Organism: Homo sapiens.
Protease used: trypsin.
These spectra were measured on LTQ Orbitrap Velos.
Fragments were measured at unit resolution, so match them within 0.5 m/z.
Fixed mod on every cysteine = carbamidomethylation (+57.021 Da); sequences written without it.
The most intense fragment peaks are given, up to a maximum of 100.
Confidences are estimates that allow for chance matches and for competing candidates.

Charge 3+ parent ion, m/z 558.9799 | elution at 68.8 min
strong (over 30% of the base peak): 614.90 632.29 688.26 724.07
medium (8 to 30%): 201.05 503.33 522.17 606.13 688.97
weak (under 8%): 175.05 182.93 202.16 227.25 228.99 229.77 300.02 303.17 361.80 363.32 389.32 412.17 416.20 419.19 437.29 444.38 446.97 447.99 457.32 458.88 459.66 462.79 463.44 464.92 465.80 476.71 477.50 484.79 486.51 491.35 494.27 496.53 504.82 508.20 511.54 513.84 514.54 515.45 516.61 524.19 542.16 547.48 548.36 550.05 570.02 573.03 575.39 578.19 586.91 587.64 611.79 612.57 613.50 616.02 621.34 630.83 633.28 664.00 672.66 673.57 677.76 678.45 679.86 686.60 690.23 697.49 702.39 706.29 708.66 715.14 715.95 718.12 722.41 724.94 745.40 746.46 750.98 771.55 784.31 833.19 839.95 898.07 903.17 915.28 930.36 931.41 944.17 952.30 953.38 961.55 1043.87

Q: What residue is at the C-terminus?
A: R, that is, arginine.

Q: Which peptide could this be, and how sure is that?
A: DLAFLKNQLESLQR
Confidence in the match: near certain

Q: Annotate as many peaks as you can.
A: 175.05: y1 +R | 303.17: y2 +Q | 416.20: y3 +L | 503.33: y4 +S | 632.29: y5 +E | 745.40: y6 +L | 614.90: y10 2+ | 724.07: y12 2+ +AF | 228.99: b2 +DL | 300.02: b3 +A | 930.36: b8 | 465.80: b8 2+ | 522.17: b9 2+ +L | 750.98: b13 2+ | 542.16: b5-H2O | 201.05: a2 | 606.13: y10-NH3 2+ or y10-H2O 2+ | 688.26: b6 or y11 2+ | 633.28: y5 isotope | 931.41: b8 isotope

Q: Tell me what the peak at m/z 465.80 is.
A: m/z 465.80 corresponds to b8 2+, i.e. the first 8 residues (DLAFLKNQ), charge 2+.

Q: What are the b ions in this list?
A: b2, b3, b8, b9 and b13.

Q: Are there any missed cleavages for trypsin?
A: The number of missed sites is 1: after K6.

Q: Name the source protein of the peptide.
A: SLC35A4 upstream open reading frame protein (SLC35A4, L0R6Q1), residues 13 to 26.